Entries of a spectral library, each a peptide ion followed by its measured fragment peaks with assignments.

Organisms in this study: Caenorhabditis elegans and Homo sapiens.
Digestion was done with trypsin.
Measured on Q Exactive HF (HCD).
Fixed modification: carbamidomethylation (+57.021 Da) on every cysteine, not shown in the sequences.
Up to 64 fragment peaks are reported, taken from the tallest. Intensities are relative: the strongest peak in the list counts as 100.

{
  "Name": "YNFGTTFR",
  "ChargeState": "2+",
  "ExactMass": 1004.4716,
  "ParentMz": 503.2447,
  "msms": [[842.416, 8, "y7"], [825.383, 5, "y7-NH3"], [792.459, 10], [777.417, 7], [728.373, 20, "y6"], [705.420, 6], [679.373, 6], [664.339, 4], [592.333, 6], [591.328, 4], [581.305, 17, "y5"], [524.287, 5, "y4"], [510.259, 6], [423.230, 6], [397.207, 5], [305.160, 5, "y2-NH3"], [300.155, 4], [299.062, 5], [278.114, 16, "b2"], [261.087, 8, "b2-NH3"], [258.144, 7], [250.119, 4, "a2"], [244.166, 8], [233.092, 18], [215.139, 4], [213.160, 13], [211.107, 6], [201.123, 8], [201.087, 14], [200.140, 14], [191.081, 6], [187.144, 5], [187.107, 6], [185.165, 41], [185.092, 4], [183.149, 7], [183.113, 19], [182.129, 10], [175.120, 20, "y1"], [173.129, 4], [173.093, 9], [171.113, 7], [170.060, 4], [159.092, 7], [158.093, 5, "y1-NH3"], [155.081, 7], [147.113, 27], [147.044, 6], [143.118, 11], [136.076, 100, "immonium Y"], [130.087, 16], [129.102, 32], [127.087, 5], [120.081, 41, "immonium F"], [110.072, 17], [102.056, 11], [101.072, 7], [88.040, 6], [86.097, 86], [84.081, 16], [84.045, 7], [74.061, 7, "immonium T"], [72.081, 42], [70.066, 30]]
}
Match confidence: 99%